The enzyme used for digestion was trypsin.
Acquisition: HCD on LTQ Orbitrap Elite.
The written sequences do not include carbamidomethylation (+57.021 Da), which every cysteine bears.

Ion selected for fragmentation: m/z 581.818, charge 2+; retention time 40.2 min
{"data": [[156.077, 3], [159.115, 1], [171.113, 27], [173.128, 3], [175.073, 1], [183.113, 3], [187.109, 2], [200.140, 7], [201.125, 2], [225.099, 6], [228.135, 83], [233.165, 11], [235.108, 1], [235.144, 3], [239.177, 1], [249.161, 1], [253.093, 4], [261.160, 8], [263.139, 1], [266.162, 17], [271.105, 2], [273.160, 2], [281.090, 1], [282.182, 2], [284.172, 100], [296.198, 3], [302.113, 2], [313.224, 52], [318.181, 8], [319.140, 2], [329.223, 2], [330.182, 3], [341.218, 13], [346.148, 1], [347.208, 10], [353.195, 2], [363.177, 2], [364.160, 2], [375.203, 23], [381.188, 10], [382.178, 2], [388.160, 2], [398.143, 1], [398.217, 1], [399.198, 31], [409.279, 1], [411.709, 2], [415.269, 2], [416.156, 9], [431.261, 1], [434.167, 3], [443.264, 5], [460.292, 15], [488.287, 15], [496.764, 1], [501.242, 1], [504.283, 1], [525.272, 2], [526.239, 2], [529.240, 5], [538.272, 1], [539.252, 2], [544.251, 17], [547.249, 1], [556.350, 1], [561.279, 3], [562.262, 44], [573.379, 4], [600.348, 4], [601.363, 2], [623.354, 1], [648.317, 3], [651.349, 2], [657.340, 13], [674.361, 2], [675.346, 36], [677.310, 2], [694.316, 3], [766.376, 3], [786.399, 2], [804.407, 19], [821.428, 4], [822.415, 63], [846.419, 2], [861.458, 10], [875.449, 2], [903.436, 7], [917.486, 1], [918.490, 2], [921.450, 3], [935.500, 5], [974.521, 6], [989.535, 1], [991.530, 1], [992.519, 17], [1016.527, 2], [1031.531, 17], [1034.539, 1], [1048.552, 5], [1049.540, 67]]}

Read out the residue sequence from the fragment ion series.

Converting the precursor at m/z 581.818 (2+) to neutral mass gives 1161.621 Da.

Reading from the C-terminal end, the y series starts at water plus a proton (19.018):
y2 284.172: +265.154 = possibly H + K
y3 399.198: +115.026 = possibly D
y4 562.262: +163.064 = Y
y5 675.346: +113.084 = L/I
y6 822.415: +147.069 = F
y7 935.500: +113.085 = L/I
y8 992.519: +57.019 = G
y9 1049.540: +57.021 = G
What is left from the last y ion to MH+: 113.09 = L/I

From the N-terminus, the b series, with one proton (1.007) as its origin:
b2 171.113: +170.106 = possibly A + V, or G + L/I
b3 228.135: +57.022 = G
b4 341.218: +113.083 = L/I
b5 488.287: +147.069 = F
b 1016.527: +528.240 = a gap of unknown composition
Last b ion to MH+ minus water: 128.09 = K

b 1016.527 plus y 284.172 differs from the neutral mass plus two protons by 137.06 = H

The steps fix LGGLFLY<115.026>HK, where a mass stands for residues that they leave open. I and L are not distinguished.

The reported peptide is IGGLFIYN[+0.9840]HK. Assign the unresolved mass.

115.026 Da is N[+0.9840], whose residues add up to 115.027.
Peptide mass: 1161.618 Da (calculated).

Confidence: 99%
Marked peaks:
* 171.11 = b2
* 200.14 = a3
* 225.10 = int N[+0.9840]H-CO
* 228.14 = b3
* 233.17 = int LF-CO
* 253.09 = int N[+0.9840]H
* 261.16 = int LF
* 266.16 = y2-H2O
* 284.17 = y2
* 313.22 = a4
* 318.18 = int GLF
* 341.22 = b4
* 375.20 = int GGLF
* 381.19 = y3-H2O
* 399.20 = y3
* 411.71 = y6++
* 416.16 = int YN[+0.9840]H
* 460.29 = a5
* 488.29 = b5
* 496.76 = y8++
* 525.27 = y9++
* 529.24 = int IYN[+0.9840]H
* 539.25 = int FIYN[+0.9840]
* 544.25 = y4-H2O
* 562.26 = y4
* 675.35 = y5
* 822.42 = y6
* 861.46 = b8-H2O
* 935.50 = y7
* 992.52 = y8
* 1016.53 = b9
* 1049.54 = y9